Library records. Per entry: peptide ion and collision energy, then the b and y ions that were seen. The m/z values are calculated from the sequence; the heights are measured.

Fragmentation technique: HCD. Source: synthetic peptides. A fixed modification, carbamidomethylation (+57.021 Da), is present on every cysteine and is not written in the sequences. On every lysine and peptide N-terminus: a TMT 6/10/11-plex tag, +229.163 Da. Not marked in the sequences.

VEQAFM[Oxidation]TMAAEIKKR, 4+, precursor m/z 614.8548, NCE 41
175.119=26 "y1",329.239=20 "b1",334.911=7 "y4 3+",377.925=1 "y5 3+",401.604=2 "y6 3+"
425.283=2 "y7 3+",445.321=1 "y3 2+",458.281=42 "b2",468.964=15 "y8 3+",501.863=11 "y4 2+"
502.646=12 "y9 3+",532.377=2 "y2",551.658=1 "y10 3+",566.384=6 "y5 2+",586.340=77 "b3"
600.681=1 "y11 3+",601.903=25 "y6 2+",637.421=52 "y7 2+",657.377=100 "b4",702.942=34 "y8 2+"
753.466=36 "y9 2+",804.445=27 "b5",826.983=3 "y10 2+",951.481=2 "b6",1273.836=1 "y7"

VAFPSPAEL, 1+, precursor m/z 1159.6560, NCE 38
261.145=2 "y2",329.239=52 "b1",332.182=1 "y3",400.276=100 "b2",429.234=18 "y4"
516.266=3 "y5",547.344=51 "b3",613.319=3 "y6",644.397=3 "b4",731.429=7 "b5"
760.388=1 "y7",899.519=1 "b7",1028.561=1 "b8"

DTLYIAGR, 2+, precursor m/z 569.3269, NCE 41
175.119=85 "y1",232.140=12 "y2",303.178=15 "y3",345.197=30 "b1",416.262=12 "y4"
446.245=38 "b2",559.329=98 "b3",579.325=13 "y5",692.409=14 "y6",722.392=100 "b4"
793.457=57 "y7",835.476=21 "b5",906.513=5 "b6"

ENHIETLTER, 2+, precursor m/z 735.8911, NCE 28
175.119=100 "y1",304.162=8 "y2",359.213=52 "b1",405.209=10 "y3",473.256=33 "b2"
477.248=20 "b6 2+",556.788=6 "y9 2+",584.314=6 "b8 2+",610.315=38 "b3",619.341=53 "y5"
648.835=9 "b9 2+",723.399=24 "b4",748.384=33 "y6",852.441=45 "b5",861.468=20 "y7"
953.489=12 "b6",998.527=16 "y8",1066.573=9 "b7",1112.569=21 "y9",1296.663=19 "b9"

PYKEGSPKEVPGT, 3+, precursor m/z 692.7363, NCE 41
120.066=4 "y1",274.140=100 "y3",373.208=8 "y4",424.276=19 "b3 2+",488.797=38 "b4 2+"
490.286=21 "b2",517.308=21 "b5 2+",560.824=48 "b6 2+",609.350=4 "b7 2+",787.979=21 "b8 2+"
847.544=6 "b3",852.500=33 "b9 2+",902.035=10 "b10 2+",956.561=21 "y7",976.587=12 "b4"
1033.608=10 "b5",1043.593=4 "y8",1100.615=8 "y9",1120.640=17 "b6",1229.657=4 "y10"

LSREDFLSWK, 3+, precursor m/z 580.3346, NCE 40
293.697=7 "b3 2+",343.254=9 "b1",376.276=59 "y1",415.732=100 "b5 2+",430.286=5 "b2"
489.266=6 "b6 2+",545.808=6 "b7 2+",562.355=27 "y2",589.324=8 "b8 2+",649.387=49 "y3"
682.364=2 "b9 2+",698.875=4 "y9 2+",762.471=12 "y4",830.457=14 "b5",909.540=22 "y5"
977.525=4 "b6",1024.567=3 "y6",1090.609=5 "b7",1177.641=4 "b8"

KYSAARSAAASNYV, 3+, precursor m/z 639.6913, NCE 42
118.086=40 "y1",281.150=45 "y2",294.218=23 "b1 2+",375.749=6 "b2 2+",419.265=13 "b3 2+"
454.784=18 "b4 2+",490.302=20 "b5 2+",568.353=19 "b6 2+",587.428=20 "b1",611.869=9 "b7 2+"
647.388=16 "b8 2+",682.906=39 "b9 2+",718.425=33 "b10 2+",761.941=40 "b11 2+",818.962=100 "b12 2+"
908.561=5 "b4"

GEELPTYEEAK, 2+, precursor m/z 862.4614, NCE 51
287.192=44 "b1",376.276=13 "y1",416.234=100 "b2",447.313=9 "y2",545.277=78 "b3"
576.355=3 "y3",658.361=13 "b4",705.398=2 "y4",755.414=3 "b5",856.461=1 "b6"